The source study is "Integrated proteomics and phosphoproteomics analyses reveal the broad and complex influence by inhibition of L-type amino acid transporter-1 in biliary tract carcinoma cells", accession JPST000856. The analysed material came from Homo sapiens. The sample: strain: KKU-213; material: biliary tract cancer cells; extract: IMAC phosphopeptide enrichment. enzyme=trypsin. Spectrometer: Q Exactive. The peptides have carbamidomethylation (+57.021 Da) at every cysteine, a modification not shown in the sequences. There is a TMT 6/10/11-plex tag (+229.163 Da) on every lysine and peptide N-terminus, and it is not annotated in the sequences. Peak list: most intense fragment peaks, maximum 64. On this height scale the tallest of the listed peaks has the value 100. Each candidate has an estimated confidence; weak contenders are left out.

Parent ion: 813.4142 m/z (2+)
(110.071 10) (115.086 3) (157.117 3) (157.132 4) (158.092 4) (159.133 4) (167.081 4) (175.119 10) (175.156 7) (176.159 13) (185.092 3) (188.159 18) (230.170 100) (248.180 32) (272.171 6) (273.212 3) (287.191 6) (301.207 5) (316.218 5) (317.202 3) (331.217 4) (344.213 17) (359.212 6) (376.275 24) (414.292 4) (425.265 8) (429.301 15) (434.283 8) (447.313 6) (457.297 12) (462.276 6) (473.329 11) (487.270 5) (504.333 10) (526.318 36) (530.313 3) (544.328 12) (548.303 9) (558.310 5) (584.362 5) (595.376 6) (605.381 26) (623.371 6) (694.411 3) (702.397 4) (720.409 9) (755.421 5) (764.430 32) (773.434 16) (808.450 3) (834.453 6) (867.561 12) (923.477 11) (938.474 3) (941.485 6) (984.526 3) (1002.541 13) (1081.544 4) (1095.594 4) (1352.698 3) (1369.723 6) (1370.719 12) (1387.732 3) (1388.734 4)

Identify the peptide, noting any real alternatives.
GGLS(+79.97)PANDTGAK
Chance of being right: 0.90

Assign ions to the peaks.
376.275 y1 | 447.313 y2 | 504.333 y3 | 605.381 y4 | 720.409 y5 | 834.453 y6 | 1002.541 y8 | 287.191 b1 | 344.213 b2 | 457.297 b3 | 702.397 y5-H2O | 984.526 y8-H2O | 526.318 b4-H3PO4 | 623.371 b5-H3PO4 | 694.411 b6-H3PO4 | 808.450 b7-H3PO4 | 923.477 b8-H3PO4 | 1081.544 b10-H3PO4 | 316.218 a2 | 429.301 a3 | 764.430 p-H3PO4²⁺ | 230.170 whole tag

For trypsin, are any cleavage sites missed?
No.

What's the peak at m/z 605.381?
m/z 605.381 is y4: the last 4 residues (TGAK), charge 1+.